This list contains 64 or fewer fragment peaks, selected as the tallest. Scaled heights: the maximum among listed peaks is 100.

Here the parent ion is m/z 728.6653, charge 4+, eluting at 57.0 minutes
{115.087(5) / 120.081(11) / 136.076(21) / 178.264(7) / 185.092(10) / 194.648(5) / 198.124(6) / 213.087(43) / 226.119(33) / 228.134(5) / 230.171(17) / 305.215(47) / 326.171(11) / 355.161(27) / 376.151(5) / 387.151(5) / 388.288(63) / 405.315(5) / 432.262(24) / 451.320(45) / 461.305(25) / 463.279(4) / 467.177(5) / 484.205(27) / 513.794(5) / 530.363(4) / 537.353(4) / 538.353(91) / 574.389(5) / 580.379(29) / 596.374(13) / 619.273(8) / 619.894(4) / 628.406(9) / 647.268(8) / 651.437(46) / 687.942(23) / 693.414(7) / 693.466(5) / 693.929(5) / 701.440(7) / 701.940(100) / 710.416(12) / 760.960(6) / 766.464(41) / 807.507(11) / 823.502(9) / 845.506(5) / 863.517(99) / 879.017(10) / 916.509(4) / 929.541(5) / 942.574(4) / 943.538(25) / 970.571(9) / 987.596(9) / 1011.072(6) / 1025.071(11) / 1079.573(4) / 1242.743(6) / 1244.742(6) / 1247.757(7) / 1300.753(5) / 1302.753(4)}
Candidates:
  FK[TMTpro]LNYK[TMTpro]PQEEYPDLSK[TMTpro] [0.99]
Modifications: a TMTpro tag on K2, a TMTpro tag on K6 and a TMTpro tag on K16
Theoretical neutral mass: 2910.6313 Da
Mass error: +0.3 ppm
Explained intensity: 76%
Bonds covered: 12 of 15
Taxon: Mus musculus
Order taken from the database: F1-K2, P7-E9
Ion assignments: 451.320 is y1 | 538.353 is y2 | 651.437 is y3 | 766.464 is y4 | 863.517 is y5 | 432.262 is y5^2 | 513.794 is y6^2 | 580.379 is b2 | 693.466 is b3 | 807.507 is b4 | 970.571 is b5 | 701.940 is b6^2 | 879.017 is b9^2 | 943.538 is b10^2 | 1025.071 is b11^2 | 845.506 is y5-18 | 942.574 is a5 | 185.092 is internal PD-28 | 198.124 is internal PQ-28 | 213.087 is internal PD | 226.119 is internal PQ | 228.134 is internal LN | 326.171 is internal PDL | 355.161 is internal PQE | 376.151 is internal YPD | 387.151 is internal QEE | 484.205 is internal PQEE | 530.363 is internal K[TMTpro]P | 596.374 is internal YK[TMTpro] | 647.268 is internal PQEEY | 710.416 is internal NYK[TMTpro] | 823.502 is internal K[TMTpro]LNY | 120.081 is imm(F) | 136.076 is imm(Y) | 305.215 is cleaved tag

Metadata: The sample was obtained from Mus musculus. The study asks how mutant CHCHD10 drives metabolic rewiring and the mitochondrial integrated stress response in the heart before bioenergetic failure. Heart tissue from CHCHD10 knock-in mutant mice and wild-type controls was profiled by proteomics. Sample conditions: material: heart. The proteins had been digested by trypsin. Spectra from Orbitrap Fusion Lumos, fragmentation method HCD.